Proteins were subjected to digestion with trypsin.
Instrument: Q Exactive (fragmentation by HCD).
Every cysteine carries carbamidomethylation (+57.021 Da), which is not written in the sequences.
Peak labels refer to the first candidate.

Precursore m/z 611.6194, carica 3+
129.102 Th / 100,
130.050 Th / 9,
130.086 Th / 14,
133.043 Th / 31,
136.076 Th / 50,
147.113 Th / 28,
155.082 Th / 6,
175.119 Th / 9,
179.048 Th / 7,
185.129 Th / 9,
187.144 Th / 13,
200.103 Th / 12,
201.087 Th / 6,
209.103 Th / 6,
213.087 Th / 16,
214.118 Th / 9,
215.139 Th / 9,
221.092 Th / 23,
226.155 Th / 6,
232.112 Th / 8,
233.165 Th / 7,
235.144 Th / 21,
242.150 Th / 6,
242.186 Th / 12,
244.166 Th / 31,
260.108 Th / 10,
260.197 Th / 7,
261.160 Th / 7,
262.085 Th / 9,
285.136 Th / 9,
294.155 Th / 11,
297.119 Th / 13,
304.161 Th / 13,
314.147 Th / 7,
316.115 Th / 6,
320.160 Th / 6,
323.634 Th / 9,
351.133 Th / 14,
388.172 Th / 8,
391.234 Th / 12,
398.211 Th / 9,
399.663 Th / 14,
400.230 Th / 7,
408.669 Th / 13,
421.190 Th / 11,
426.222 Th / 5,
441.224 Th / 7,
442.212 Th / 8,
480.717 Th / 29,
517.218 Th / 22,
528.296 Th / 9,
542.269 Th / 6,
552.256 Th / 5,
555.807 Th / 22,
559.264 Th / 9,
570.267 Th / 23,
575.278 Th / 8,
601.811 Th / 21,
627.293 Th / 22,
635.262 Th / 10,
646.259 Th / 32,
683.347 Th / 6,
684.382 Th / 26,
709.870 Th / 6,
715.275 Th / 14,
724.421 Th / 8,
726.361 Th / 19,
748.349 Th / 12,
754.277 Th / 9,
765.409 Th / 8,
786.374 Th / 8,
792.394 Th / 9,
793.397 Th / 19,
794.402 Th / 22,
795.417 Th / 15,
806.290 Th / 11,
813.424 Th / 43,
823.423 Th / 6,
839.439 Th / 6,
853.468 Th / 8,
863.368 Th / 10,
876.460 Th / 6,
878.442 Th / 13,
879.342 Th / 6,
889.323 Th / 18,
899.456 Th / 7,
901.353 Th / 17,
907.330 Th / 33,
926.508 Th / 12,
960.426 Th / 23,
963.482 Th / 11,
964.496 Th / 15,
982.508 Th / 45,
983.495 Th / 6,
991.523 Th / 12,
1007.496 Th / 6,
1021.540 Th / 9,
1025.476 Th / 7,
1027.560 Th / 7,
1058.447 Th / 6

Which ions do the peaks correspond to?
* 147.113 = y1
* 244.166 = y2
* 391.234 = y3
* 528.296 = y4
* 684.382 = y6
* 813.424 = y7
* 926.508 = y8
* 1027.560 = y9
* 388.172 = b3
* 517.218 = b4
* 646.259 = b5
* 323.634 = b5(2+)
* 806.290 = b6
* 907.330 = b7
* 129.102 = y1-H2O
* 130.086 = y1-NH3
* 226.155 = y2-H2O
* 795.417 = y7-H2O
* 398.211 = y7-H2O(2+)
* 889.323 = b7-H2O
* 879.342 = a7
* 294.155 = int. GVH
* 441.224 = int. GVHF
* 133.043 = Imm-C(cam)

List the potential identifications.
RCAEECTIEGVHFPK
Assignment confidence: confident, 99%